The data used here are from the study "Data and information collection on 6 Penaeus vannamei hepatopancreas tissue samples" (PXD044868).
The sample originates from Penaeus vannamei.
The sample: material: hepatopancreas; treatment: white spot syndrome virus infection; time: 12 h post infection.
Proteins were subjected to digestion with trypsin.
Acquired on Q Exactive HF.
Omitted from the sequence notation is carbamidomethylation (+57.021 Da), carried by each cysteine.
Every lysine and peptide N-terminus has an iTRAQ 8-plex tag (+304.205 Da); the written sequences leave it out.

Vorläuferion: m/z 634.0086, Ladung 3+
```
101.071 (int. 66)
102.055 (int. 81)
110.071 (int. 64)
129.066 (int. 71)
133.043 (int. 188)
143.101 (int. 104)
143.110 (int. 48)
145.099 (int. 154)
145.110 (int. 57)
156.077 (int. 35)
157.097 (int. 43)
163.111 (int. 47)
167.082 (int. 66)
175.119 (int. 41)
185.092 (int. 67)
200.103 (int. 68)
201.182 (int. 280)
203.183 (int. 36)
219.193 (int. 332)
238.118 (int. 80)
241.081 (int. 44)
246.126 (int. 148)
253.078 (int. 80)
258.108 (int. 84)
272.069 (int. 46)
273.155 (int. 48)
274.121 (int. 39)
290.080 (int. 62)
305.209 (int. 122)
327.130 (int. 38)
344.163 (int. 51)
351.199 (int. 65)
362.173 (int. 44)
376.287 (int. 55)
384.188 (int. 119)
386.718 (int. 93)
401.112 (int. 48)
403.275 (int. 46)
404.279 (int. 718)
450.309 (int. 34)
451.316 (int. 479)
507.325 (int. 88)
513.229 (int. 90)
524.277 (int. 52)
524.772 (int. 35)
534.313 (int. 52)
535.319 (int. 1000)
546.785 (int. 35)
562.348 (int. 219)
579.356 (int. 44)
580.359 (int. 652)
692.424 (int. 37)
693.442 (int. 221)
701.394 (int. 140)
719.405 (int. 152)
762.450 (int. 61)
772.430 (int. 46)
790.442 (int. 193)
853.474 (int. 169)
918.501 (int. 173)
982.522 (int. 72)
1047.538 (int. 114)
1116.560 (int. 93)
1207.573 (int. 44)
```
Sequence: VMPSAQECIEK (confidence 99%)
Modifications: only the fixed ones
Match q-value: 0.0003
Source protein: Septin-type G domain-containing protein (C7M84_002065, A0A3R7MDV7)
Protein's organism: Penaeus vannamei
Ions assigned: 451.316 [y1 +K] | 580.359 [y2 +E] | 693.442 [y3 +I] | 853.474 [y4 +C] | 982.522 [y5 +E] | 404.279 [b1 +V] | 535.319 [b2 +M] | 719.405 [b4 +PS] | 790.442 [b5 +A] | 918.501 [b6 +Q] | 1047.538 [b7 +E] | 1207.573 [b8 +C] | 562.348 [y2-H2O] | 546.785 [y6-H2O++] | 701.394 [b4-H2O] | 772.430 [b5-H2O] | 376.287 [a1] | 507.325 [a2] | 762.450 [a5] | 157.097 [int. PS-CO] | 167.082 [int. PS-H2O] | 185.092 [int. PS] | 200.103 [int. AQ] | 246.126 [int. CI-CO] | 258.108 [int. QE] | 272.069 [int. EC-H2O] | 274.121 [int. CI] | 290.080 [int. EC] | 384.188 [int. PSAQ] | 513.229 [int. PSAQE] | 101.071 [immonium Q] | 102.055 [immonium E] | 133.043 [immonium C(cam)] | 305.209 [intact tag]